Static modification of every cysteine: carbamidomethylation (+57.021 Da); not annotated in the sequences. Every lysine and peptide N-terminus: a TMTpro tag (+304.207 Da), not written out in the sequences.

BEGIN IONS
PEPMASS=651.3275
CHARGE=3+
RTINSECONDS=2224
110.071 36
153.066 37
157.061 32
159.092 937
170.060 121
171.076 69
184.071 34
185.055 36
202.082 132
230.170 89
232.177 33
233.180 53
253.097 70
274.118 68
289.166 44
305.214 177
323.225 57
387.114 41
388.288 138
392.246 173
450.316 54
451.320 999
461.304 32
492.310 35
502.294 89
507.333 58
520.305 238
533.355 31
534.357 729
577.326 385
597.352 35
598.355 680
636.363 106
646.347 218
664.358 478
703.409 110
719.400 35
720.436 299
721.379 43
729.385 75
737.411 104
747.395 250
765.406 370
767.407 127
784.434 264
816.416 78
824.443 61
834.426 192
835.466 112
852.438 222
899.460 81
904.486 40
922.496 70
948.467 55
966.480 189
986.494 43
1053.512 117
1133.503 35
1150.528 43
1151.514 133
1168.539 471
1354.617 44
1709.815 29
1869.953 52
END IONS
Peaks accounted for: y1 (451.320), y2 (598.355), y3 (784.434), y4 (899.460), y5 (986.494), b1 (392.246), b2 (520.305), b3 (577.326), b4 (664.358), b5 (765.406), b6 (852.438), b7 (966.480), b8 (1053.512), b9 (1168.539), b10 (1354.617), y2-64 (534.357), y3-64 (720.436), y3-17 (767.407), y4-64 (835.466), y5-64 (922.496), b2-18 (502.294), b4-18 (646.347), b5-18 (747.395), b6-18 (834.426), b7-18 (948.467), b9-18 (1150.528), b9-17 (1151.514), a2 (492.310), a4 (636.363), a5 (737.411), a6 (824.443), SN-18 internal (184.071), SN internal (202.082), imm W (159.092), cleaved tag (305.214)
ID: SQGSTSNSDWM[Oxidation]K 0.99
PTMs: oxidation on M11
Formula: C69[13C]14H132N18[15N]4O29S
Precursor mass error: +0.2 ppm
Share of listed intensity explained: 84%
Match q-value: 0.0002
Protein's organism: Rattus norvegicus
Observed mass: 1950.961 Da

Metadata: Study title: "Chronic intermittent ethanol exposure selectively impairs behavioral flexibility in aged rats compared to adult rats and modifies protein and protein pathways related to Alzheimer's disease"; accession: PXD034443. Sampled organism(s): Rattus norvegicus. The sample: material: hippocampus; time: aged (70 weeks old at start); tmt mix: ethanol gavage and water gavage rats; fraction: 23. Proteolysis was carried out with trypsin. MS instrument: Q Exactive HF.